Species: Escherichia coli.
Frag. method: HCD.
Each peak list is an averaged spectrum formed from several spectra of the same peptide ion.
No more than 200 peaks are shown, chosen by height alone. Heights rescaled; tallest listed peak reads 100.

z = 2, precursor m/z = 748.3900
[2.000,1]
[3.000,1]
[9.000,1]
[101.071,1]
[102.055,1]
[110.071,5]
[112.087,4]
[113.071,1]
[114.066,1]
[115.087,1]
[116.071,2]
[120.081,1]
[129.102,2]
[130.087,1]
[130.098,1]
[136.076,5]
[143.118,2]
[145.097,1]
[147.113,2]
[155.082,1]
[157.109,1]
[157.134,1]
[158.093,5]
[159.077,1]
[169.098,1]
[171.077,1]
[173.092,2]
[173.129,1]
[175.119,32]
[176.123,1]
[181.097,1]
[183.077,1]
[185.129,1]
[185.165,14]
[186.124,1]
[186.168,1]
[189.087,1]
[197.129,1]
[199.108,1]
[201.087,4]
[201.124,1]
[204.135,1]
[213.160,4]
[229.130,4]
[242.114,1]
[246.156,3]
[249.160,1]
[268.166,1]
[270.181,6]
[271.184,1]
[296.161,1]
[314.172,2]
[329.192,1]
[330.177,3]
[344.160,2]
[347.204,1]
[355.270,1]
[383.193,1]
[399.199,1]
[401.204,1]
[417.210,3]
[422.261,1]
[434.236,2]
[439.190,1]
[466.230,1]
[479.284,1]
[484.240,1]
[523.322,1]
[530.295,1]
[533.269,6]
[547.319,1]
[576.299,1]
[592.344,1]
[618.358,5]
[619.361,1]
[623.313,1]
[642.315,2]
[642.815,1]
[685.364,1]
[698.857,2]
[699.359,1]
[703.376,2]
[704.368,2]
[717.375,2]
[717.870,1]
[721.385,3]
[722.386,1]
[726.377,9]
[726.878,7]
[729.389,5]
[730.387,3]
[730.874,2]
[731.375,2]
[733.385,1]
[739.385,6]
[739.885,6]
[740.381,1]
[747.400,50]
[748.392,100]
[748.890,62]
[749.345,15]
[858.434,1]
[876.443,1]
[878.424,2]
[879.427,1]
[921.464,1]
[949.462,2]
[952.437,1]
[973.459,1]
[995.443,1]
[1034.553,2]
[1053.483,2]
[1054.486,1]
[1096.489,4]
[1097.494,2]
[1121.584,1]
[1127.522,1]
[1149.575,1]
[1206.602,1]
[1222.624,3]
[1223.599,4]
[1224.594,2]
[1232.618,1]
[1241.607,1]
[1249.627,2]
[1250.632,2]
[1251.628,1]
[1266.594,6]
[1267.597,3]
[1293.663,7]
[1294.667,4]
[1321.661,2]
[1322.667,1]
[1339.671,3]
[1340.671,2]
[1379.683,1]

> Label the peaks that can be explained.
175.119: y1 +R; 246.156: y2 +A; 347.204: y3 +T; 434.236: y4 +S; 547.319: y5 +I; 618.358: y6 +A; 642.315: y12(2+); 698.857: y13(2+) +I; 213.160: b2 +VI; 270.181: b3 +G; 878.424: b8; 949.462: b9 +A; 1149.575: b11 +IS; 1250.632: b12 +T; 1321.661: b13 +A; 157.109: y1-H2O; 158.093: y1-NH3; 229.130: y2-NH3; 329.192: y3-H2O; 330.177: y3-NH3; 417.210: y4-NH3; 530.295: y5-NH3; 729.389: y7-H2O; 995.443: y9-NH3; 1096.489: y10-NH3; 1266.594: y12-NH3; 1379.683: y13-NH3; 731.375: b7-H2O; 1232.618: b12-H2O; 185.165: a2; 921.464: a9; 1121.584: a11; 1222.624: a12; 1293.663: a13; 739.385: parent-H2O(2+); 748.392: parent(2+); 145.097: internal TA-CO; 155.082: internal TA-H2O; 157.134: internal AI-CO; 171.077: internal ST-H2O; 173.092: internal TA; 173.129: internal IS-CO; 183.077: internal EA-H2O; 185.129: internal AI; 189.087: internal ST; 201.087: internal EA; 201.124: internal IS; 296.161: internal EAI-H2O; 314.172: internal EAI; 401.204: internal EAIS; 102.055: Imm-E; 112.087: Imm-R-NH3; 176.123: y1 13C; 186.168: a2 13C; 271.184: b3 13C; 619.361: y6 13C; 642.815: y12(2+) 13C; 699.359: y13(2+) 13C; 730.387: y7-H2O 13C; 739.885: parent-H2O(2+) 13C; 740.381: parent-H2O(2+) 13C2; 748.890: parent(2+) 13C; 879.427: b8 13C; 1097.494: y10-NH3 13C; 1251.628: b12 13C; 1267.597: y12-NH3 13C; 1294.667: a13 13C; 1322.667: b13 13C

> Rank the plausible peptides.
VIGITNEEAISTAR plus a sodium ion in place of a proton (+21.982 Da), site not determined
Confidence: 99%
Other contenders: none found

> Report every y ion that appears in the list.
y1, y2, y3, y4, y5, y6, y12 and y13.

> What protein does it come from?
Cysteine synthase A (cysK, P0ABK5), residues 247 to 260.

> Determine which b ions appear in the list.
b2, b3, b8, b9, b11, b12 and b13.